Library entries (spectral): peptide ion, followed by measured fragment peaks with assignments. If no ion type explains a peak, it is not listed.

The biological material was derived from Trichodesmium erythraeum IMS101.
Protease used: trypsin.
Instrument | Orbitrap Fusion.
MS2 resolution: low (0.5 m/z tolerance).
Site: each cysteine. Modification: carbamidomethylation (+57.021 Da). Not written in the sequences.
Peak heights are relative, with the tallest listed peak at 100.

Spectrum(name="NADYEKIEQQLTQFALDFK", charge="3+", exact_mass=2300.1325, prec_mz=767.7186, MZ=[158.06, 740.36, 294.19, 186.09, 593.28, 969.45, 129.07, 409.21, 741.40, 522.21, 147.11, 1082.56, 136.12, 169.07, 850.34], i=[100, 86, 84, 66, 61, 59, 58, 52, 51, 40, 39, 38, 29, 28, 28], label=["a(2)", "y(6)", "y(2)", "b(2)", "y(5)", "y(8)", "y(1)-H2O", "y(3)", "y(6)+i", "y(4)", "y(1)", "y(9)", "immonium Y", "b(2)-NH3", "y(7)-H2O"])
ID confidence: almost certain